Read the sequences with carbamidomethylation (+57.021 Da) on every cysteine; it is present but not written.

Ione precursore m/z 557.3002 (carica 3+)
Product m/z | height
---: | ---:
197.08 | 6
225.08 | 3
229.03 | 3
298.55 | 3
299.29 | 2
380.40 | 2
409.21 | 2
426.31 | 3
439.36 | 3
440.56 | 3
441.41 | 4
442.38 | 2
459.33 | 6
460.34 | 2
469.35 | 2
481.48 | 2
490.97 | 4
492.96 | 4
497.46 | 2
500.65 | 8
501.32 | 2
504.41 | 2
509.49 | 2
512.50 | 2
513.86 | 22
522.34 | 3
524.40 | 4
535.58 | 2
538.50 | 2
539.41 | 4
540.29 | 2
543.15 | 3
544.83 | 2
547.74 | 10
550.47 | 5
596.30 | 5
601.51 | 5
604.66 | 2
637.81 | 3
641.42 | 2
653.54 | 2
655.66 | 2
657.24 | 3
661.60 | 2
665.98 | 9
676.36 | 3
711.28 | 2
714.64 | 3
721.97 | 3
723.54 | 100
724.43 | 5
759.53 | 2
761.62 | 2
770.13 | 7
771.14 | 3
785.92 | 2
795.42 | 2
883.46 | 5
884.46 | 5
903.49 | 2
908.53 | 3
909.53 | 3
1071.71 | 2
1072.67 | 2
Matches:
1. [Delta:H(2)C(2)]-VVDEAINQVSSQRAK [low, 55%]
Precursor neutral mass: 1668.879 Da
Identified fragments:
a2	197.08
b2	225.08
b4	469.35
y9^2	509.49
b5-H2O	522.34
y11^2	601.51
b6	653.54
y12^2	665.98
y6	676.36
y13^2	723.54
y8	903.49

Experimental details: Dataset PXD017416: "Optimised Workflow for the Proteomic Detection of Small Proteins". The sample under study is from Bacillus subtilis subsp. subtilis str. 168. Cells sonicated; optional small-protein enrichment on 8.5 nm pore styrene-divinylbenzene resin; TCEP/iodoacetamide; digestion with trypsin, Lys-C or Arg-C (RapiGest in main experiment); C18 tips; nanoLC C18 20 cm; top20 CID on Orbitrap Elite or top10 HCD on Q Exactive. Sample details: strain: 168 trp+; material: cells (intracellular proteins); extract: Lys-C digest; method: LTQ Orbitrap Elite, CID. The sample was digested using trypsin. Acquired with CID fragmentation. Fragment m/z values are accurate only to about 0.5.